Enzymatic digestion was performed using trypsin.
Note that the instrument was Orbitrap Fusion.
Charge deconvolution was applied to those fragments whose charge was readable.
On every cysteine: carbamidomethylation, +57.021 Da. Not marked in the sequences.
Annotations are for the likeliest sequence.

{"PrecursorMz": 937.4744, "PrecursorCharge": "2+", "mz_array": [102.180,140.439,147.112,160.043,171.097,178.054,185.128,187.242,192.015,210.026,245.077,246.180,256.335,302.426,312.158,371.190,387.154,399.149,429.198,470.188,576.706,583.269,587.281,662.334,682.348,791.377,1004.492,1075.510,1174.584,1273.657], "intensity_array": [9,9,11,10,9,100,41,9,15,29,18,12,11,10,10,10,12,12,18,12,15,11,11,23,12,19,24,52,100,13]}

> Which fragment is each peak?
* 147.112 = y1 +K
* 246.180 = y2 +V
* 662.334 = y6
* 791.377 = y7 +E
* 1004.492 = y9 +NV
* 1075.510 = y10 +A
* 1174.584 = y11 +V
* 1273.657 = y12 +V
* 185.128 = b2 +IA
* 371.190 = b4 +AD
* 583.269 = b6-H2O
* 682.348 = b7-H2O
* 245.077 = int(DE)
* 429.198 = int(EAEV)

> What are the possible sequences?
{"IAADETVVANVESEAEVK": "99%"}